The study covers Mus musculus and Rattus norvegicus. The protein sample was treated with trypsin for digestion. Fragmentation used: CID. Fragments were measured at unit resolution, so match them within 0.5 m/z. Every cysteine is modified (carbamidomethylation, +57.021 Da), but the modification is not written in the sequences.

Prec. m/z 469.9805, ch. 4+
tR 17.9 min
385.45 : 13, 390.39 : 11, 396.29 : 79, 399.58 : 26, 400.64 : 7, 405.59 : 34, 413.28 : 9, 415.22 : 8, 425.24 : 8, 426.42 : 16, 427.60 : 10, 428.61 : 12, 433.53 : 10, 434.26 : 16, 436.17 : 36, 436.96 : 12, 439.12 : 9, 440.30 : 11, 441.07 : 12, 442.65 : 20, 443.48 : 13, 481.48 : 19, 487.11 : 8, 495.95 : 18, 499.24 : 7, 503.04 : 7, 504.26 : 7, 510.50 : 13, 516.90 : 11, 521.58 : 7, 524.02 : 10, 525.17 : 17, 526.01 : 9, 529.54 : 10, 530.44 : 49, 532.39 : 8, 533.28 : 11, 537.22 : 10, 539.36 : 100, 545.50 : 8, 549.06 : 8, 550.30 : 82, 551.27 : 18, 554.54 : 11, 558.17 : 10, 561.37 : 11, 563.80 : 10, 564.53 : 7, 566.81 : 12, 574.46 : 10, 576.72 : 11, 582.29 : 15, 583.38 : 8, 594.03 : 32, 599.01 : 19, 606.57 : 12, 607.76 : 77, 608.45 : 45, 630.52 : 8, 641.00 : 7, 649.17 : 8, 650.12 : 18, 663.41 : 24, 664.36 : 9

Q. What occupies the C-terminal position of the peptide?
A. R, that is, arginine.

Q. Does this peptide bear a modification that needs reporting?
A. Modifications to report: none.

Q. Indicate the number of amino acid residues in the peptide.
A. Number of residues: 17.

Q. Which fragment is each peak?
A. 436.17 (y4); 550.30 (y5); 663.41 (y6); 495.95 (b9 2+); 607.76 (b11 2+); 554.54 (y10 2+ or b5); 551.27 (y5 isotope)

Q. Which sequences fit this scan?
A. RSGRPSEYGSHLNSSSR (0.99)

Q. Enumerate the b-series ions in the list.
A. b9 and b11.